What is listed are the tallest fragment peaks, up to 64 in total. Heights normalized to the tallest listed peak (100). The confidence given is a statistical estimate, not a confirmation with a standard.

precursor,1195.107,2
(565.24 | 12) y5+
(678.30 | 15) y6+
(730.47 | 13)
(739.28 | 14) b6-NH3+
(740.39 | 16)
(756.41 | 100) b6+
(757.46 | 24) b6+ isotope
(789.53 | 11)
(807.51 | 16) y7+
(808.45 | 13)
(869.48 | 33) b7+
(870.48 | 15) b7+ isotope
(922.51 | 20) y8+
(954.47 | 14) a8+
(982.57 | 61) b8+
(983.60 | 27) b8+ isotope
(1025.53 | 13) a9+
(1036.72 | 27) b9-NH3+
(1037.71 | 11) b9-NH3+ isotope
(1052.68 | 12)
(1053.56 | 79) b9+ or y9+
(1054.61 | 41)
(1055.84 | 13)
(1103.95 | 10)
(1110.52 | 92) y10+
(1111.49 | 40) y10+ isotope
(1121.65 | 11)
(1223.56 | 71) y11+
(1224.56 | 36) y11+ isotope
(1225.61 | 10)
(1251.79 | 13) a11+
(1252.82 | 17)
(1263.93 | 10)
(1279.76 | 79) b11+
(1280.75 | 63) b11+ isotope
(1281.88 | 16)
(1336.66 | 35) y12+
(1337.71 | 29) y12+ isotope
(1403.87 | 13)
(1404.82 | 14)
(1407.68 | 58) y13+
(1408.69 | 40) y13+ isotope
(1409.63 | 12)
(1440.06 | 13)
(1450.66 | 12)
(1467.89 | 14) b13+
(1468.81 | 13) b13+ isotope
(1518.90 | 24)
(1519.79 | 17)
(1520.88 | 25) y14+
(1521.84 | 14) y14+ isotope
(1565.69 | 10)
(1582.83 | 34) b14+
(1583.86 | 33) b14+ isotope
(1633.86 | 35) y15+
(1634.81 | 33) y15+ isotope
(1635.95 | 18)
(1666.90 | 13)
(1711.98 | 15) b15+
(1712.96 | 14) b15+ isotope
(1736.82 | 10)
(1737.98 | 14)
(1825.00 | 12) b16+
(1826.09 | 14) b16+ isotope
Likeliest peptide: NRELQDIIAILGMDELSESDK (firm)
Formula: C100H169N27O38S
Matched intensity: 78%
Bond coverage: 10 of 20
Source protein: ATP synthase subunit beta (atpD, Q6MGM7)
Protein positions: 374-394
Taxon: Bdellovibrio bacteriovorus

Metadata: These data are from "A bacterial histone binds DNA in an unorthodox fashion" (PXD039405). The sample: organism: Bdellovibrio bacteriovorus; material: cells; extract: sucrose gradient top fraction (soluble cytosolic proteins); method: LTQ Orbitrap Velos, CID, 120 min stepped gradient. Enzyme used for proteolysis: trypsin. Fragmentation technique: CID. MS2 resolution: low (0.5 m/z tolerance).